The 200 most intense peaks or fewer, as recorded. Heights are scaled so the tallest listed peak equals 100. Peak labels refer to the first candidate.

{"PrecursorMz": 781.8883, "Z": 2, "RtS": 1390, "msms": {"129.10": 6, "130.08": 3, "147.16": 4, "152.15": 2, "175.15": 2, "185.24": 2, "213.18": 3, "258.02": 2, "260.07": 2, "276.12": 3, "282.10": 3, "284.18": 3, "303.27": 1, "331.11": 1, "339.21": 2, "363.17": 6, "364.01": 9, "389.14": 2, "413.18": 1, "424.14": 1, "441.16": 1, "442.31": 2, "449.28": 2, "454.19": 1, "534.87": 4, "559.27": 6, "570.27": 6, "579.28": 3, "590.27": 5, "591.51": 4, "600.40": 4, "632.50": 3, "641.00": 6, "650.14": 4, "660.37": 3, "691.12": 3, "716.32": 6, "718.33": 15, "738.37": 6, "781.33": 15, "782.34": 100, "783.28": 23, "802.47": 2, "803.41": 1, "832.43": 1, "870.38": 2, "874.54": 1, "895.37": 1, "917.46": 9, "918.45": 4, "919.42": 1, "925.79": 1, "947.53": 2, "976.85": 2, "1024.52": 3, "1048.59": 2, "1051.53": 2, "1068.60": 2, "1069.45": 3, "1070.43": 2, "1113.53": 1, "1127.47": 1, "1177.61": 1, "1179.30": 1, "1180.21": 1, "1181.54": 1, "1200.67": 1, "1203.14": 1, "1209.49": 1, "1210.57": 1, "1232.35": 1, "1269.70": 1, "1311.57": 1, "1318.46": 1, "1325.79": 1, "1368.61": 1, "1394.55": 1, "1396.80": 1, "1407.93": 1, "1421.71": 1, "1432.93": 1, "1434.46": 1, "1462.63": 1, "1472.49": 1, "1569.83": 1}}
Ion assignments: {"147.16": "y(1) +K", "260.07": "y(2) +L", "331.11": "y(3) +A", "1209.49": "y(11)", "718.33": "y(13)(2+) +QP", "441.16": "b(4)", "570.27": "b(5) +E", "832.43": "b(7) +VY", "947.53": "b(8) +D", "1048.59": "b(9) +T", "1232.35": "b(11) +PS", "129.10": "y(1)-18", "424.14": "b(4)-17", "1127.47": "b(10)-18", "413.18": "a(4)", "1210.57": "y(11) 13C"}
Peptide candidates:
#1 QQPSEVYDTPSALK [0.75]
Precursor neutral mass: 1561.762 Da

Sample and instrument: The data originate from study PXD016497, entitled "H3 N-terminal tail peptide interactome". Source organism: Xenopus laevis. Conditions of this sample: material: egg extract; extract: biotinylated H3.3 N-terminal tail peptide pull-down, streptavidin beads. Proteolysis: trypsin. The spectra come from Orbitrap Fusion, and fragmentation was by HCD. Fragment tolerance: 0.5 m/z.